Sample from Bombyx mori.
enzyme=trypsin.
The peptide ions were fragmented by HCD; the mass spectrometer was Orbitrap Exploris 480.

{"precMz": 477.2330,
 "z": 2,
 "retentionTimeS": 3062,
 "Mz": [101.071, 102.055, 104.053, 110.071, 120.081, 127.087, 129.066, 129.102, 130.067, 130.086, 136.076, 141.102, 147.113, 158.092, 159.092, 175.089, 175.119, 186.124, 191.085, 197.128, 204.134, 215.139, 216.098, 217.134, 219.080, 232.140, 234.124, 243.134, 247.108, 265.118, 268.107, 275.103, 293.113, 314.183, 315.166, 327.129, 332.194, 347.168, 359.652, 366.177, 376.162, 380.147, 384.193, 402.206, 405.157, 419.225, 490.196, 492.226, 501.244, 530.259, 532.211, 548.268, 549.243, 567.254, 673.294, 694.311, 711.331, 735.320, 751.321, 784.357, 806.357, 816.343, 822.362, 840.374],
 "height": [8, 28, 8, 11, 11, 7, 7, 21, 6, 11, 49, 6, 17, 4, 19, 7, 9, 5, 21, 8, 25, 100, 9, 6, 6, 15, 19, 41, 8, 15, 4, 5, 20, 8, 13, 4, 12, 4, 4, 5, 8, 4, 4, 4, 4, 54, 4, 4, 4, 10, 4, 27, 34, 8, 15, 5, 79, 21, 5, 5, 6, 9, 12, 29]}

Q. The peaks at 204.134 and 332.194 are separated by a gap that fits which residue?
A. Delta = 128.060; match: glutamine (Q) (residue mass 128.059).

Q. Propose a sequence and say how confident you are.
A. LEYESQGK (confidence 0.99)

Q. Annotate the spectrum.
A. {"immonium Q": 101.071, "immonium E": 102.055, "y1-H2O": 129.102, "y1-NH3": 130.086, "immonium Y": 136.076, "y1": 147.113, "y2-H2O": 186.124, "y2": 204.134, "a2": 215.139, "int SQ": 216.098, "b2": 243.134, "int EY-CO": 265.118, "int EY-H2O": 275.103, "int EY": 293.113, "y3-H2O": 314.183, "y3-NH3": 315.166, "y3": 332.194, "y6-H2O++": 347.168, "int YES": 380.147, "y4": 419.225, "y5-H2O": 530.259, "y5": 548.268, "y6-NH3": 694.311, "y6": 711.331, "y7-H2O": 822.362, "y7": 840.374}